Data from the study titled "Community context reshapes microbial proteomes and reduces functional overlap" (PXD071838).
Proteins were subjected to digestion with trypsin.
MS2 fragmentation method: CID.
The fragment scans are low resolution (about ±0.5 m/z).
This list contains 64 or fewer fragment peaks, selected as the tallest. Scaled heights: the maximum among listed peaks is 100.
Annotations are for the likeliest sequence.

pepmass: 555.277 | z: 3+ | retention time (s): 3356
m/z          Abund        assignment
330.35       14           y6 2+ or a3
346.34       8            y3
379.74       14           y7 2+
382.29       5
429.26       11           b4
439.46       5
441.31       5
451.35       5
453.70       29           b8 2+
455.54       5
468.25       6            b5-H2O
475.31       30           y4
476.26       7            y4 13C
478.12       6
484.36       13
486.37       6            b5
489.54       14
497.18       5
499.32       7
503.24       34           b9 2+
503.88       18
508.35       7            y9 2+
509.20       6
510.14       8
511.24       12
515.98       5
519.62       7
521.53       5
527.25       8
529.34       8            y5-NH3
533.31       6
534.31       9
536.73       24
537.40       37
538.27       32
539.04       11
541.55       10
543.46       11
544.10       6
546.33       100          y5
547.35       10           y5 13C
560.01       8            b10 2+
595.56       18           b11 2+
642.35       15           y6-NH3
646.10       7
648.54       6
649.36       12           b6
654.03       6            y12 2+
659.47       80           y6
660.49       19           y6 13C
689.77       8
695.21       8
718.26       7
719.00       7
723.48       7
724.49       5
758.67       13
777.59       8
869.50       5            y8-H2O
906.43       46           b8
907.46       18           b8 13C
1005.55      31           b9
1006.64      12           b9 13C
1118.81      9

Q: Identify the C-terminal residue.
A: Lysine (K).

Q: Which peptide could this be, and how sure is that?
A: LDEAGYQEVLAEAQK
Reliability: confident

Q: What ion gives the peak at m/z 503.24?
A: mz=503.24; ion=b9 2+; description=the first 9 residues (LDEAGYQEV), charge 2+

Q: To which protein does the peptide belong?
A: Putative aldouronate transport system substrate-binding protein (SAMN02745229_03502, A0A1M6DBY3, Butyrivibrio fibrisolvens), residues 505 to 519.